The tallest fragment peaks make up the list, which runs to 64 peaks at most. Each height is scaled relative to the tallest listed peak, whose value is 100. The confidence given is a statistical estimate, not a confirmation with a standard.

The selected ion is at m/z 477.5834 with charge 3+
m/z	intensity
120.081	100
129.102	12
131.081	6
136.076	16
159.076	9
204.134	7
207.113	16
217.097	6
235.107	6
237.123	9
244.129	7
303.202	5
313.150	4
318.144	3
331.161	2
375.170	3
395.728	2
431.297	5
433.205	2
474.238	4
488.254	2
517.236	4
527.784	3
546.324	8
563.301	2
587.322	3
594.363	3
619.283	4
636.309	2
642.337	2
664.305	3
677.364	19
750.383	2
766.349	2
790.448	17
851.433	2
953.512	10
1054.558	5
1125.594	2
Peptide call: FSAATYLMDKVGK (prob. 99%)
Modifications: none
Chemical formula: C65H103N15O19S
Error: +0.6 ppm
Bonds covered: 11 of 12
Species: Homo sapiens
Neutral mass: 1429.728 Da
Order taken from the database: G12-K13
Peak labels:
120.081	100	F immonium
129.102	12	y1-H2O
131.081	6	int SA-CO
136.076	16	Y immonium
159.076	9	int SA
204.134	7	y2
207.113	16	a2
217.097	6	b2-H2O
235.107	6	b2
237.123	9	?
244.129	7	int DK
303.202	5	y3
313.150	4	?
318.144	3	?
331.161	2	int SAAT
375.170	3	int MDK
395.728	2	y7 2+
431.297	5	y4
433.205	2	?
474.238	4	int MDKV
488.254	2	int LMDK
517.236	4	?
527.784	3	y9 2+
546.324	8	y5
563.301	2	y10 2+
587.322	3	?
594.363	3	?
619.283	4	?
636.309	2	?
642.337	2	y12 2+
664.305	3	?
677.364	19	y6
750.383	2	?
766.349	2	?
790.448	17	y7
851.433	2	?
953.512	10	y8
1054.558	5	y9
1125.594	2	y10

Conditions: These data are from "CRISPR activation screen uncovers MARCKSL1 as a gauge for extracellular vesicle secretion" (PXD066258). Organism(s): Homo sapiens. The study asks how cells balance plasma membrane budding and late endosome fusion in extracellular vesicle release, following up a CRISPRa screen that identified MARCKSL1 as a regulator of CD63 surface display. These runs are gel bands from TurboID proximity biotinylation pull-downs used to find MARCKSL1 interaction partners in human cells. The proteins were cleaved with trypsin. Precursor fragmentation: HCD.